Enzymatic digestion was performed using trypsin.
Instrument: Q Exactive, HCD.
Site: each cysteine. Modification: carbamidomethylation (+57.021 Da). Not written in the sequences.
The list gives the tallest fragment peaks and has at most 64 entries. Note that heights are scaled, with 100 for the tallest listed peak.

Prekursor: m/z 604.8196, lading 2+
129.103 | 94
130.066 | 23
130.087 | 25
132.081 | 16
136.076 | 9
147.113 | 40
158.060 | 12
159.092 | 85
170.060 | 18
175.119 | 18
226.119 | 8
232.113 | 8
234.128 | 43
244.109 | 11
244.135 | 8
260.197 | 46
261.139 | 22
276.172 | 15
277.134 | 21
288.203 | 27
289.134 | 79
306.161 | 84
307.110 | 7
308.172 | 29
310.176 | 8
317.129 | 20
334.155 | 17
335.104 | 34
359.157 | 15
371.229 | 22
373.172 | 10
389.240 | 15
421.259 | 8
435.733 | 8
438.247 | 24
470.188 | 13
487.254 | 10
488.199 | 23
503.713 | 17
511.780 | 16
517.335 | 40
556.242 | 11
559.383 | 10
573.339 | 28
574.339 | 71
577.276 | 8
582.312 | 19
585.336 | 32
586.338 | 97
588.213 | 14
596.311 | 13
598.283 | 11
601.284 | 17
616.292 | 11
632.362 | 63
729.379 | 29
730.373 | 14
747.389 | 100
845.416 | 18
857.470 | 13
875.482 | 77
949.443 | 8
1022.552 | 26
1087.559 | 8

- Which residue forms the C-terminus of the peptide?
  Lysine [K].

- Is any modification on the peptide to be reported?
  Yes. To report: deamidation on N4.

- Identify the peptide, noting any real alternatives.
  - WFKN(deam)DKEIK, 0.99

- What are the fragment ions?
  y(1)-H2O = 129.103, y(1)-NH3 = 130.087, y(1) = 147.113, immonium W = 159.092, y(2) = 260.197, int FK = 276.172, a(2) = 306.161, y(5)-NH3 2+ = 308.172, b(2) = 334.155, int KN(deam)D = 359.157, y(3)-H2O = 371.229, int DKE = 373.172, y(3) = 389.240, y(7) 2+ = 438.247, int KN(deam)DK = 487.254, int N(deam)DKE = 488.199, y(8) 2+ = 511.780, y(4) = 517.335, b(4) = 577.276, prec-NH3 2+ = 596.311, y(5) = 632.362, y(6)-H2O = 729.379, y(6) = 747.389, y(7)-H2O = 857.470, y(7) = 875.482, b(7) = 949.443, y(8) = 1022.552